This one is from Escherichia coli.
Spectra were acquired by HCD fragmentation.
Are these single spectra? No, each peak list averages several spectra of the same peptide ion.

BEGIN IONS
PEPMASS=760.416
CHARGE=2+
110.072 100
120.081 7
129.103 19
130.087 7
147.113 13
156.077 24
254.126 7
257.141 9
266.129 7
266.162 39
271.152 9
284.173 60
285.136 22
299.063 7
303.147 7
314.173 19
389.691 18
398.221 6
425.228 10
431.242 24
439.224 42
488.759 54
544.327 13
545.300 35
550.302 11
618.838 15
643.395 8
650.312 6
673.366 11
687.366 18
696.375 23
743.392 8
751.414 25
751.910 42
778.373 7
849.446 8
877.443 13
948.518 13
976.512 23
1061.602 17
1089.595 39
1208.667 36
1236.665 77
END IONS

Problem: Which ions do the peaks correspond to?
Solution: {"y(1)+ +K": 147.113, "y(2)+ +H": 284.173, "y(3)+ +F": 431.242, "y(4)+ +L": 544.327, "y(5)+ +V": 643.395, "b(2)+ +NR": 271.152, "b(5)+ +HNQ": 650.312, "b(6)+ +Q": 778.373, "b(6)++": 389.691, "b(7)+ +V": 877.443, "b(7)++": 439.224, "b(8)+ +V": 976.512, "b(8)++": 488.759, "b(9)+ +L": 1089.595, "b(9)++": 545.300, "b(10)+ +F": 1236.665, "b(10)++": 618.838, "b(11)++ +H": 687.366, "y(1)-H2O+": 129.103, "y(1)-NH3+": 130.087, "y(2)-H2O+": 266.162, "b(2)-NH3+": 254.126, "a(7)+": 849.446, "a(8)+": 948.518, "a(9)+": 1061.602, "a(10)+": 1208.667, "prec-H2O++": 751.414, "prec-NH3++": 751.910, "FH-CO internal": 257.141, "FH internal": 285.136, "LFH internal": 398.221, "Imm-H": 110.072, "Imm-F": 120.081}

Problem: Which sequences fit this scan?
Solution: NRHNQQVVLFHK (prob. 99%)

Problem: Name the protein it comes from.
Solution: Dual-action ribosomal maturation protein DarP (darP, P0A8X0), residues 106 to 117.

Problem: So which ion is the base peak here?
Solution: m/z 110.072 is assigned as Imm-H, that is, the immonium ion of histidine.

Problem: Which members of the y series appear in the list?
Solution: y1, y2, y3, y4 and y5.

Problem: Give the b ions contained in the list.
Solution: b2, b5, b6, b7, b8, b9, b10 and b11.